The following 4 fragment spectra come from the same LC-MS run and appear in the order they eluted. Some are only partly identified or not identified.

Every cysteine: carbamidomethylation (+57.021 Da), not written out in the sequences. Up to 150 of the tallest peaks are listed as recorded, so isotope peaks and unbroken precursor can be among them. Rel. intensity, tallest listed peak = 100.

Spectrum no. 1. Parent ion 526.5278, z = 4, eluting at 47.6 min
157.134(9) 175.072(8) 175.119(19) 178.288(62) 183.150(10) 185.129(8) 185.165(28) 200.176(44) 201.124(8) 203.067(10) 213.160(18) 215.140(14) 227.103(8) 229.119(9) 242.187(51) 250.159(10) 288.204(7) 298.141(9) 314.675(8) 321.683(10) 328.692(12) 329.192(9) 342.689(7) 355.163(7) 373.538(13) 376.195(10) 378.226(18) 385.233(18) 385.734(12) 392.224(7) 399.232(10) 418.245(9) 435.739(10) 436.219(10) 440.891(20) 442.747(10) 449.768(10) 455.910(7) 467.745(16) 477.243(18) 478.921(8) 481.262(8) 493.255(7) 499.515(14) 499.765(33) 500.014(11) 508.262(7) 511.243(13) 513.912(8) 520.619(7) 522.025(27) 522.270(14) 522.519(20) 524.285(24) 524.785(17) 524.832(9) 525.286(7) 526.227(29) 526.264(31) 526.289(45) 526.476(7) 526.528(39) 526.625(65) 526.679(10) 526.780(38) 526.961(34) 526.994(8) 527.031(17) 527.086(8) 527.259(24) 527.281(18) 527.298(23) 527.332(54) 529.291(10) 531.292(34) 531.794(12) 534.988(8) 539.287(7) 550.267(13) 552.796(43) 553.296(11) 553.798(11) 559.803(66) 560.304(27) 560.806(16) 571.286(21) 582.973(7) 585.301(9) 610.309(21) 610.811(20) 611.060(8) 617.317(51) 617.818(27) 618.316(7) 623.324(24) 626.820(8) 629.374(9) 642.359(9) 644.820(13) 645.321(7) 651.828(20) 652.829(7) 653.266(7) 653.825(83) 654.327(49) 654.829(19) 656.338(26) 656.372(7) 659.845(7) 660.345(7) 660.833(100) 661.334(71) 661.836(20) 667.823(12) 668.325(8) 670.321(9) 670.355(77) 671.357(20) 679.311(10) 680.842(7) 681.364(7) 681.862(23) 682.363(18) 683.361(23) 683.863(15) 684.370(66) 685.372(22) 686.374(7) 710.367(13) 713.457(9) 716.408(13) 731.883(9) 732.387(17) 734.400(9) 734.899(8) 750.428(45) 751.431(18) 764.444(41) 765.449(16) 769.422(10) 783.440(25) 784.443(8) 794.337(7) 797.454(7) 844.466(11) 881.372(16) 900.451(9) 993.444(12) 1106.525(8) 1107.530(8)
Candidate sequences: no confident match

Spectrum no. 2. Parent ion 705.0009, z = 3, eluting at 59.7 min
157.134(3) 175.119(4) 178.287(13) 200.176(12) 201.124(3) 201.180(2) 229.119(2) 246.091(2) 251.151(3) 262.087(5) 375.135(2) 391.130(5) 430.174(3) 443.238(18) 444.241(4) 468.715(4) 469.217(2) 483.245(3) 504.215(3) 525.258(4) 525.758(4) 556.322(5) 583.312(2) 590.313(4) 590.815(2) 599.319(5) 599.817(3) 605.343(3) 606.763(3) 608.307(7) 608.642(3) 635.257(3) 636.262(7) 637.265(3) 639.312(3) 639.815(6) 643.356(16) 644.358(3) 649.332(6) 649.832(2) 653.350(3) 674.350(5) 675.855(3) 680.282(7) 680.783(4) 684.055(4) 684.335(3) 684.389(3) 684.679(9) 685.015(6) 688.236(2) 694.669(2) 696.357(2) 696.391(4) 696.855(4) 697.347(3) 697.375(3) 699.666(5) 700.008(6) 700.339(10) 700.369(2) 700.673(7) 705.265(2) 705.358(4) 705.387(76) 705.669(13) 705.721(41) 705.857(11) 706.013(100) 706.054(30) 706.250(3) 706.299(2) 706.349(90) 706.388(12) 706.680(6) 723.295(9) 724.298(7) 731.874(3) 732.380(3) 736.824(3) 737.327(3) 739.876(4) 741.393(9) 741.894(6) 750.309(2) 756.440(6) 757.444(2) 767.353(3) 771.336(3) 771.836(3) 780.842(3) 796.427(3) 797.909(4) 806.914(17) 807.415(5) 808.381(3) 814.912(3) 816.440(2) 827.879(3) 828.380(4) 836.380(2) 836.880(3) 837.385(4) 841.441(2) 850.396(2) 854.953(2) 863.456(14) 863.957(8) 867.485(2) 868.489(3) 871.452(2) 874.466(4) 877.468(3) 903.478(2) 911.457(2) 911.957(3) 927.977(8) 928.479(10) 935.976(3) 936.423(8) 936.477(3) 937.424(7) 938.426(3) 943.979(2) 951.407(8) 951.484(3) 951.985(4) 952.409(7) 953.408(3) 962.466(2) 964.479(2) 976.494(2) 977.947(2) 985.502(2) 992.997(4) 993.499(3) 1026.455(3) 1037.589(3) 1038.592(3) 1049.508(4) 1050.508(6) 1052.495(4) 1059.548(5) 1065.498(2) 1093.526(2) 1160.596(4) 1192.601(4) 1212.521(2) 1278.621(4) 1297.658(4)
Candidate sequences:
- NHLN(deam)GNGVEIIDISPM(ox)GCR (0.30)
- NHLNGN(deam)GVEIIDISPM(ox)GCR (0.30)
- N(deam)HLNGNGVEIIDISPM(ox)GCR (0.20)
The peaks do not settle the modification site.
Peaks accounted for (first sequence):
- 175.12: y1
- 468.72: b9^2
- 469.22: b9^2 iso1
- 525.26: b10^2
- 525.76: b10^2 iso1
- 636.26: y5
- 637.27: y5 iso1
- 639.31: b12^2
- 723.30: y6
- 724.30: y6 iso1
- 808.38: y15-H2O^2
- 836.38: y7
- 936.42: b9
- 937.42: b9 iso1
- 938.43: b9 iso2
- 951.41: y8
- 952.41: y8 iso1
- 953.41: y8 iso2
- 1049.51: b10

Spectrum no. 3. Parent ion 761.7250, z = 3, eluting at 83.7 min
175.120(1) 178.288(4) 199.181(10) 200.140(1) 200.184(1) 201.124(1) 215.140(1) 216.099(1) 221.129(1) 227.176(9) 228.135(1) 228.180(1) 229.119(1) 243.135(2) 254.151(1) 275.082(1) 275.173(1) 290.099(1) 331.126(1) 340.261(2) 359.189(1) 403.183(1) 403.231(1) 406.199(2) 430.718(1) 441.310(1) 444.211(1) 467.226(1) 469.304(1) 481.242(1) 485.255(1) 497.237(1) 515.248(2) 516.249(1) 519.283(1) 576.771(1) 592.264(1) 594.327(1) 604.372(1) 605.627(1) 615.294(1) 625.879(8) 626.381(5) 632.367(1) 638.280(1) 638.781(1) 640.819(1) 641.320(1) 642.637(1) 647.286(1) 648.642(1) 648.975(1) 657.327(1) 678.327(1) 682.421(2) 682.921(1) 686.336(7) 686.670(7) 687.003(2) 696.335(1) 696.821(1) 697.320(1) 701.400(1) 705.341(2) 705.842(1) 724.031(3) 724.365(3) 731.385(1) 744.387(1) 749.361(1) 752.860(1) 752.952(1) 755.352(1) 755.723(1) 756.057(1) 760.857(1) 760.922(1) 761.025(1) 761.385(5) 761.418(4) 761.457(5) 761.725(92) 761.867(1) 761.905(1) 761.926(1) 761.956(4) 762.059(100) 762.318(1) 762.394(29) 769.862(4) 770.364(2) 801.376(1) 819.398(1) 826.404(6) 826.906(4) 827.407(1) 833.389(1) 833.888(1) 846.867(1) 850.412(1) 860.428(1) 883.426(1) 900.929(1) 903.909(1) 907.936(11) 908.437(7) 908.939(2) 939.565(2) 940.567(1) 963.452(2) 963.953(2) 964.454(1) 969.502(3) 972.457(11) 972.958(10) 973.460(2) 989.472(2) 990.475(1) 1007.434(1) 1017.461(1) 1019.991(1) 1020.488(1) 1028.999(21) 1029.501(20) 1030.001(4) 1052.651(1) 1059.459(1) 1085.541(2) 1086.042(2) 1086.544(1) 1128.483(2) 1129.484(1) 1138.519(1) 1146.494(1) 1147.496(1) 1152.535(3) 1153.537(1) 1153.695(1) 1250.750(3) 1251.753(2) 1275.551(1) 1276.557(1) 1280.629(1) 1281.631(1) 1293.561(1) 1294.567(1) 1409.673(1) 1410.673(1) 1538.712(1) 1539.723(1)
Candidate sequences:
- LLLEYLEEKYEEHLYE(me)R (0.85)
Mods: methylation on E16
Error: +2.7 ppm
From protein: Glutathione S-transferase class-mu 26 kDa isozyme (P08515)
Order not shown by the fragments: Y15-E16
Peaks accounted for:
- 175.12: y1
- 199.18: a2
- 200.18: a2 iso1
- 215.14: int(LE-CO)
- 227.18: b2
- 228.18: b2 iso1
- 243.14: int(LE)
- 340.26: b3
- 406.20: int(LEY)
- 430.72: y6^2
- 441.31: a4
- 469.30: b4
- 481.24: y3
- 519.28: int(LLEY)
- 576.77: y8^2
- 594.33: y4
- 604.37: a5
- 632.37: b5
- 640.82: y9^2
- 641.32: y9^2 iso1
- 648.64: y14^3
- 648.98: y14^3 iso1
- 686.34: y15^3
- 686.67: y15^3 iso1
- 687.00: y15^3 iso2
- 696.34: y10-H2O^2
- 696.82: y10-NH3^2
- 697.32: y10-NH3^2 iso1
- 705.34: y10^2
- 705.84: y10^2 iso1
- 724.03: y16^3
- 724.37: y16^3 iso1
- 731.39: y5
- 755.72: p-H2O^3
- 756.06: p-NH3^3
- 761.73: p^3
- 769.86: y11^2
- 770.36: y11^2 iso1
- 826.40: y12^2
- 826.91: y12^2 iso1
- 827.41: y12^2 iso2
- 860.43: y6
- 907.94: y13^2
- 908.44: y13^2 iso1
- 908.94: y13^2 iso2
- 963.45: y14-H2O^2
- 963.95: y14-H2O^2 iso1
- 964.45: y14-H2O^2 iso2
- 972.46: y14^2
- 972.96: y14^2 iso1
- 973.46: y14^2 iso2
- 989.47: y7
- 990.48: y7 iso1
- 1019.99: y15-H2O^2
- 1020.49: y15-NH3^2
- 1029.00: y15^2
- 1029.50: y15^2 iso1
- 1030.00: y15^2 iso2
- 1085.54: y16^2
- 1086.04: y16^2 iso1
- 1086.54: y16^2 iso2
- 1152.54: y8
- 1153.54: y8 iso1
- 1280.63: y9
- 1281.63: y9 iso1
- 1409.67: y10
- 1410.67: y10 iso1
- 1538.71: y11
- 1539.72: y11 iso1

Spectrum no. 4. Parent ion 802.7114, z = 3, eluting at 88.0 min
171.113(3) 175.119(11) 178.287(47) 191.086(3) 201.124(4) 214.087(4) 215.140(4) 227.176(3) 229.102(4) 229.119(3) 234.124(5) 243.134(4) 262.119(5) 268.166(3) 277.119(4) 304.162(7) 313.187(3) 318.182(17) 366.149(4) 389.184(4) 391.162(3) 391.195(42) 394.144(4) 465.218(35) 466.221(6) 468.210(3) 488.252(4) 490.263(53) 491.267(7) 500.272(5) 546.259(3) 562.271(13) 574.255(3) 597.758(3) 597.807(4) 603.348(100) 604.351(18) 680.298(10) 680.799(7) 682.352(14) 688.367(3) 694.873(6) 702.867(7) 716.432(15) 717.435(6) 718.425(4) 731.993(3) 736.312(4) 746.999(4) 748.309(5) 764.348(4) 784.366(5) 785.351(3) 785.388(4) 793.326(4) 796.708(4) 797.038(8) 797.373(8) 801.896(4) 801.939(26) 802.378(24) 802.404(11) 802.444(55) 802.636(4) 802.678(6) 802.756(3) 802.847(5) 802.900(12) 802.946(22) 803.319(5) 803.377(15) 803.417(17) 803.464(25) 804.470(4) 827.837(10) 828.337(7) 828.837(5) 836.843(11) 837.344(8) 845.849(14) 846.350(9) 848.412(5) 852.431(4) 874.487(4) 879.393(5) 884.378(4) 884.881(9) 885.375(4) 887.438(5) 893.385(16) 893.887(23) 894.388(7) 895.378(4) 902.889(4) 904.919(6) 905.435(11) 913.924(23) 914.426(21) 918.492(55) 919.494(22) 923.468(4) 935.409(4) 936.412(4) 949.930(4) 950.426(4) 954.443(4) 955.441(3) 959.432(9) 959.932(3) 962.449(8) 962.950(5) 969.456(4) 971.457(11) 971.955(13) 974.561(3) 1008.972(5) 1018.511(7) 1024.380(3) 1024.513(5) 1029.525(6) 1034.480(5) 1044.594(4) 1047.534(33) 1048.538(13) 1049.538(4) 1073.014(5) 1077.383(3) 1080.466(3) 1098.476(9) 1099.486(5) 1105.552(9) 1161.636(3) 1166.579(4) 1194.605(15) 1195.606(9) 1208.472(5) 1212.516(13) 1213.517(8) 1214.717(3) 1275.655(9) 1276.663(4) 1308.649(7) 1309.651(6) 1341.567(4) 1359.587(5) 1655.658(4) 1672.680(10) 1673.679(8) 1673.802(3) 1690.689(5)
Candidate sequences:
- VAFM(ox)PW(ox)NGYNFEDSILVSER (0.70)
Peaks accounted for:
- 171.11: b2
- 175.12: y1
- 201.12: int(SI)
- 227.18: int(IL)
- 234.12: int(NF-CO)
- 262.12: int(NF)
- 277.12: int(FE)
- 304.16: y2
- 318.18: b3
- 366.15: int(AFM(ox))
- 391.16: int(NFE)
- 391.20: y3
- 465.22: b4
- 466.22: b4 iso1
- 490.26: y4
- 491.27: y4 iso1
- 562.27: b5
- 597.81: y10^2
- 603.35: y5
- 604.35: y5 iso1
- 716.43: y6
- 717.44: y6 iso1
- 748.31: int(PW(ox)NGYN)
- 764.35: b6
- 796.71: p-H2O^3
- 797.04: p-NH3^3
- 797.37: p-NH3^3 iso1
- 913.92: y15-H2O^2
- 914.43: y15-H2O^2 iso1
- 918.49: y8
- 919.49: y8 iso1
- 935.41: b8
- 936.41: b8 iso1
- 962.45: y16-H2O^2
- 962.95: y16-H2O^2 iso1
- 971.46: y16^2
- 971.96: y16^2 iso1
- 1029.53: y9-H2O
- 1034.48: b9-CH4SO
- 1047.53: y9
- 1048.54: y9 iso1
- 1049.54: y9 iso2
- 1080.47: b9-H2O
- 1098.48: b9
- 1099.49: b9 iso1
- 1194.61: y10
- 1195.61: y10 iso1
- 1212.52: b10
- 1213.52: b10 iso1
- 1308.65: y11
- 1309.65: y11 iso1
- 1341.57: b11-H2O
- 1359.59: b11
- 1672.68: b14-H2O
- 1673.68: b14-H2O iso1
- 1690.69: b14

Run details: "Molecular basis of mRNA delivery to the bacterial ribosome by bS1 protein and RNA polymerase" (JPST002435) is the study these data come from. Species: Escherichia coli. The study examines how the 30S ribosomal subunit is recruited to mRNAs by ribosomal protein bS1 and RNA polymerase, combining cryo-EM, single-molecule fluorescence and whole-cell cross-linking mass spectrometry. These runs are peptide size-exclusion fractions of one cross-linked E. coli sample enriched by RNA polymerase (RpoB) pull-down, each injected once or twice. Experimental condition: fraction: peptide SEC fraction 9. Cleavage enzyme: trypsin. Mass spectrometer: Orbitrap Fusion Lumos. Fragmentation method: HCD.